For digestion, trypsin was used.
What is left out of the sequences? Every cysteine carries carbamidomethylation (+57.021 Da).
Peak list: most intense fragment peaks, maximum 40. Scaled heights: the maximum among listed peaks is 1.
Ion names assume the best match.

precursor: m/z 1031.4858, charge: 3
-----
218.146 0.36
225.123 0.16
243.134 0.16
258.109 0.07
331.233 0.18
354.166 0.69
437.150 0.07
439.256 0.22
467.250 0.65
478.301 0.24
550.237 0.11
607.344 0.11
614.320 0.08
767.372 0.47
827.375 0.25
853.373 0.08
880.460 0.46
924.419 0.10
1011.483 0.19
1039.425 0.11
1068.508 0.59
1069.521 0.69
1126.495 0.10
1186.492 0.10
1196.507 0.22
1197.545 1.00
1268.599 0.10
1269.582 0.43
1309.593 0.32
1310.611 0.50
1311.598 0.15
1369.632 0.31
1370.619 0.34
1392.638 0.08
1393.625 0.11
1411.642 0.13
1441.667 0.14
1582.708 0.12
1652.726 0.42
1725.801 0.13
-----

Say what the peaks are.
mz,ion
331.233,y3 +IAK
478.301,y4 +F
607.344,y5 +E
767.372,y6 +C
880.460,y7 +L
1011.483,y8 +M
1068.508,y9 +G
1197.545,y10 +E
1268.599,y11 +A
1369.632,y12 +T
225.123,b2 +(-17.03)-QL
354.166,b3 +E
467.250,b4 +L
614.320,b5 +F
1196.507,b11
1309.593,b12 +L
1652.726,b16
1392.638,b13-H2O
1393.625,b13-NH3
439.256,a4
243.134,internal LE
258.109,internal AEG
437.150,internal CEF
1069.521,y9 13C

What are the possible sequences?
(-17.03)-QLELFDGDSHALTGNAATAEGMLCEFIAK
Estimated confidence: confident, 99%
Alternatives: none

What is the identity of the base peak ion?
m/z 1197.545: y10, the last 10 residues (EGMLCEFIAK), charge 1+.